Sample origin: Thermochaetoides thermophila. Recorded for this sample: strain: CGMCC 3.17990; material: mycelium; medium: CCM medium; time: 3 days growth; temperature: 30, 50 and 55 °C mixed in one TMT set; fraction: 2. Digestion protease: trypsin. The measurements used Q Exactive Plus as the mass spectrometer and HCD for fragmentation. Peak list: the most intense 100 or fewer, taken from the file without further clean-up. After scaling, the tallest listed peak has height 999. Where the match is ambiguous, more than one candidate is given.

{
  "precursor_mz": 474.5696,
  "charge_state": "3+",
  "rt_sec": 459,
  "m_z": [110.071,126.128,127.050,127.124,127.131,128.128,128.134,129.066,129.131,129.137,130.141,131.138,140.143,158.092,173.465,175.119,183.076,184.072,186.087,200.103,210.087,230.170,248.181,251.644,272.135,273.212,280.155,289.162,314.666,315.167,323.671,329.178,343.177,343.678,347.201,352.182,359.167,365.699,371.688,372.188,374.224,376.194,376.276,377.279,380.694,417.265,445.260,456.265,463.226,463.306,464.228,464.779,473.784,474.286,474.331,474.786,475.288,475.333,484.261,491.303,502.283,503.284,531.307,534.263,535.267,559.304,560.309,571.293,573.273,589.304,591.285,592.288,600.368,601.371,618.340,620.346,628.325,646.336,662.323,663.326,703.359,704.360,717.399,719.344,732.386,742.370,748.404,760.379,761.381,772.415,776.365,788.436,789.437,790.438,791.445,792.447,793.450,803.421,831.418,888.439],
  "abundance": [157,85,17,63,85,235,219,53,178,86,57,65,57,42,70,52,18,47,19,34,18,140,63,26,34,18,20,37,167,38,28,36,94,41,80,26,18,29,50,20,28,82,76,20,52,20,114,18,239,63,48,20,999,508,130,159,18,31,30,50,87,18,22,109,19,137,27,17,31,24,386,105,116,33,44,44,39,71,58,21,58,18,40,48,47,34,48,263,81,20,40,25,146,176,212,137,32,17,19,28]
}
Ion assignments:
474.286  a4
591.285  y7
760.379  b8
463.226  y5
128.128  reporter
128.134  reporter
129.131  reporter
230.170  cleaved tag
559.304  b5
445.260  b3
534.263  y6
592.288  y7 isotope
502.283  b4
129.137  reporter
127.131  reporter
126.128  reporter
376.194  y4
761.381  b8 isotope
646.336  b6
131.138  reporter
127.124  reporter
703.359  b7
662.323  y8
130.141  reporter
129.066  internal-GA
175.119  y1
464.228  y5 isotope
719.344  y9
732.386  a8
618.340  a6
158.092  y1-NH3
776.365  y10
628.325  b6-H2O
289.162  y3
200.103  internal-AGA
742.370  b8-H2O
272.135  y3-NH3
573.273  y7-H2O
374.224  b2
888.439  b10
560.309  b5 isotope
531.307  a5
663.326  y8 isotope
417.265  a3
186.087  internal-GAG
831.418  b9
535.267  y6 isotope
704.360  b7 isotope
503.284  b4 isotope
475.288  a4 isotope
359.167  y4-NH3
803.421  a9
What it could be: {"(tmt)-SGAGGSGGAGASSGGR": 0.99}
Chemical formula: C51[13C]4H93N20[15N]O23 | Calculated monoisotopic mass: 1420.6858 Da | Mass error: +0.8 ppm | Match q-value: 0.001 | Protein: Eukaryotic translation initiation factor 3 subunit F (CTHT_0051990, G0SDJ3) | Location: 338-353 | Order not shown by the fragments: S1-G2